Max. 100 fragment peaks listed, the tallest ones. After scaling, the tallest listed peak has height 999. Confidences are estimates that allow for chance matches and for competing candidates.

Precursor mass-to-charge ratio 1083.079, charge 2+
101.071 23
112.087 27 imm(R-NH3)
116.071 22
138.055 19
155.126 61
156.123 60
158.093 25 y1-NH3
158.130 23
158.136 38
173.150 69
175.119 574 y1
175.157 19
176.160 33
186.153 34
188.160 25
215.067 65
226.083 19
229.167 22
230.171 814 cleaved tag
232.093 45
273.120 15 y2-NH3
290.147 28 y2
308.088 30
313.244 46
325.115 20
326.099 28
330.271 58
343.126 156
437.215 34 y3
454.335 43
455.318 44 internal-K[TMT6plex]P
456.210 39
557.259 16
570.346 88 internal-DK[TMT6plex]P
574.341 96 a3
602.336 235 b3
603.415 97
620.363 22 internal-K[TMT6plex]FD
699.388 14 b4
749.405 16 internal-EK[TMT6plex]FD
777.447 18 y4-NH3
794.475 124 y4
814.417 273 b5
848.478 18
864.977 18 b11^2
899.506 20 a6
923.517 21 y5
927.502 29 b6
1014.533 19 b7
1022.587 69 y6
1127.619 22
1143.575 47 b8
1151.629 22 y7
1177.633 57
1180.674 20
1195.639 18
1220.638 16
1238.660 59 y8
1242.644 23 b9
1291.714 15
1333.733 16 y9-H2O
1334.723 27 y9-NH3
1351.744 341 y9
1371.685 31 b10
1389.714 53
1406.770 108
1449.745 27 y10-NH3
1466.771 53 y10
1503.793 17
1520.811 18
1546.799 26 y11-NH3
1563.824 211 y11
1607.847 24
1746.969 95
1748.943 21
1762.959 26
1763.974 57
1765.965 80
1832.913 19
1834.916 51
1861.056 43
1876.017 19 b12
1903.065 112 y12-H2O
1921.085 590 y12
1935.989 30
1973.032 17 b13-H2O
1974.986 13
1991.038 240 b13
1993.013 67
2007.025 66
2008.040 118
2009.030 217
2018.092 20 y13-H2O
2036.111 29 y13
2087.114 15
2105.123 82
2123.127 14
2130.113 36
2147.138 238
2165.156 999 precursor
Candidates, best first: {"[Acetyl]-SDK[TMT6plex]PDLSEVEK[TMT6plex]FDR": 0.99}
PTMs: acetylation on the N-terminus, a TMT 6/10/11-plex tag on K3 and a TMT 6/10/11-plex tag on K11 | Calculated mass: 2164.1418 Da | Intensity explained: 67% | Bonds covered: 13 of 13 | Source protein: Thymosin beta-15A (TMSB15A, P0CG34) | Position in protein: 2-15 | Species: Homo sapiens | Precursor neutral mass: 2164.143 Da

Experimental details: The sample was prepared from Homo sapiens. Recorded for this sample: strain: iPSC line with NKX2-1 GFP and SFTPC tdTomato reporters; material: iPSC-derived alveolar epithelial type 2 cells; genotype: doxycycline-inducible KRAS G12D in AAVS1; extract: whole proteome; tmt mix: doxycycline vs vehicle. Peptides were generated by digestion with trypsin. Which instrument? Q Exactive HF-X. Fragments with a clear isotope pattern were recalculated as singly charged ions.